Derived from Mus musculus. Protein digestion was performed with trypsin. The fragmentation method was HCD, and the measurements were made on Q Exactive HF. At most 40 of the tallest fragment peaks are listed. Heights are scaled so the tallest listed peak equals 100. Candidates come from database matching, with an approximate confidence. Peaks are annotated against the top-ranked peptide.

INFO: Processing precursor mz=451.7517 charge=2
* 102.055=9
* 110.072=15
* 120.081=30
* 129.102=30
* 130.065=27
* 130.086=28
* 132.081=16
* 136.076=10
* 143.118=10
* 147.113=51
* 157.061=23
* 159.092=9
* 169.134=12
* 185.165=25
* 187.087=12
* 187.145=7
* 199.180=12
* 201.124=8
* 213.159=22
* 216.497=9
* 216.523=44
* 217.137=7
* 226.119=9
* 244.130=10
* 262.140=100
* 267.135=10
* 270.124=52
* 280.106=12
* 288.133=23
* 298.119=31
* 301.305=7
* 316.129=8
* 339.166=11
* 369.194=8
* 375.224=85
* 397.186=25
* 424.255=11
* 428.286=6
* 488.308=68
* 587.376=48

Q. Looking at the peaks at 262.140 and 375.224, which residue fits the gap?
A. The match is leucine or isoleucine (L/I): gap 113.084, residue mass 113.084.

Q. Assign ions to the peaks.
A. y1 +K = 147.113; y2 +D = 262.140; y3 +I = 375.224; y4 +I = 488.308; y5 +V = 587.376; b2 +EW = 316.129; y1-H2O = 129.102; y1-NH3 = 130.086; y2-H2O = 244.130; b2-H2O = 298.119; b3-H2O = 397.186; a1 = 102.055; a2 = 288.133; int(VI-CO) = 185.165; int(VI) = 213.159; Imm-W = 159.092

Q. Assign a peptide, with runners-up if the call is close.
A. EWVIIDK (0.95)